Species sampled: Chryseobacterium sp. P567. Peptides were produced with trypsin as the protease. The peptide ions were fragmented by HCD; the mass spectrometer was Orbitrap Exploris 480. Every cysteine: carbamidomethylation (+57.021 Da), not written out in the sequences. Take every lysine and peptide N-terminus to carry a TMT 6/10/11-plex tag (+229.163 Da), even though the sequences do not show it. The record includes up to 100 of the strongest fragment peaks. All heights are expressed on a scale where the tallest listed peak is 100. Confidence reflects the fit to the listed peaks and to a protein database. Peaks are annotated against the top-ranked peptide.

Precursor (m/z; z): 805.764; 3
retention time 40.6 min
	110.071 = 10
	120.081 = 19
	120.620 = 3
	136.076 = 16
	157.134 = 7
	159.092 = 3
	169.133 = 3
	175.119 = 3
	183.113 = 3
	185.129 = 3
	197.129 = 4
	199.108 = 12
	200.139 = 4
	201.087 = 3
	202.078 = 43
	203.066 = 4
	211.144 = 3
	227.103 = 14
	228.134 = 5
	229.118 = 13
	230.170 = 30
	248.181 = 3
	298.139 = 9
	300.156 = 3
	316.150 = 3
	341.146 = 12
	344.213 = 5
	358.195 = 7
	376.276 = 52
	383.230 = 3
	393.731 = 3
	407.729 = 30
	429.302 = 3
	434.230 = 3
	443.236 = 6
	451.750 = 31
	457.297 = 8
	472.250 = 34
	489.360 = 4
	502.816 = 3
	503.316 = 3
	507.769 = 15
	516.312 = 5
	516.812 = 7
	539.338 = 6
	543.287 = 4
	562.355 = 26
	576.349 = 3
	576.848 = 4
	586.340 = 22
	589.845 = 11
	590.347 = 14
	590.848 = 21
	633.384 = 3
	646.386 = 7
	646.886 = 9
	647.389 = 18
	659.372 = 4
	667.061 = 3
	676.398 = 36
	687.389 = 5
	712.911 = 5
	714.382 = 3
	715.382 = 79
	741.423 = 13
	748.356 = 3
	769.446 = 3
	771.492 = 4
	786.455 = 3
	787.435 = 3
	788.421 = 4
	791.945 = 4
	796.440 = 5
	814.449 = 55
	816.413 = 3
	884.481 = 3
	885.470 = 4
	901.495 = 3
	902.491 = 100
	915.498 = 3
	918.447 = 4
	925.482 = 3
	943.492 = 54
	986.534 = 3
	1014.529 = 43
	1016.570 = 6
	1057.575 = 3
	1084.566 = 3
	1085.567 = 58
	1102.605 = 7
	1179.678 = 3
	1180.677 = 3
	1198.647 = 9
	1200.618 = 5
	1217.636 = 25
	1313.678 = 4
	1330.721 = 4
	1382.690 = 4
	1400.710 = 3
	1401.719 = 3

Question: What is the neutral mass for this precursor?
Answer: With 1.00728 as the proton mass, (m/z − 1.00728) × 3 = 2414.270 Da.

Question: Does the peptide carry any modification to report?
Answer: Yes. What should be reported: deamidation on N10.

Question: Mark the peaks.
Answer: 376.276 = y1; 562.355 = y2; 676.398 = y3; 902.491 = y5; 451.750 = y5^2; 1102.605 = y7; 1217.636 = y8; 1330.721 = y9; 344.213 = b1; 457.297 = b2; 586.340 = b3; 715.382 = b4; 814.449 = b5; 943.492 = b6; 1014.529 = b7; 1085.567 = b8; 1198.647 = b9; 1313.678 = b10; 1400.710 = b11; 659.372 = y3-17; 787.435 = y4-18; 788.421 = y4-17; 884.481 = y5-18; 885.470 = y5-17; 443.236 = y5-17^2; 1200.618 = y8-17; 796.440 = b5-18; 925.482 = b6-18; 1382.690 = b11-18; 429.302 = a2; 687.389 = a4; 786.455 = a5; 915.498 = a6; 986.534 = a7; 1057.575 = a8; 157.134 = int AI-28; 185.129 = int AI; 199.108 = int PE-28; 201.087 = int EA; 203.066 = int N(deam)S; 211.144 = int LP; 227.103 = int PE; 229.118 = int EV; 298.139 = int IN(deam)S-18; 300.156 = int VEA; 316.150 = int IN(deam)S; 341.146 = int PEN; 159.092 = immonium W; 230.170 = cleaved tag; 1401.719 = b11 M+1

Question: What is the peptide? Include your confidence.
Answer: NLEEVEAAIN(deam)SLPENWK
Assignment confidence: secure, 99%
Not ruled out: nothing close

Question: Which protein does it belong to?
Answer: SDR family NAD(P)-dependent oxidoreductase (EU348_19190, A0A411DS69, Chryseobacterium indologenes), residues 60 to 76.

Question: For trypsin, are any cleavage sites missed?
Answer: No missed cleavages.

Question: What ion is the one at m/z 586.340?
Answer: The peak at m/z 586.340 comes from b3, that is, the first 3 residues (NLE), charge 1+.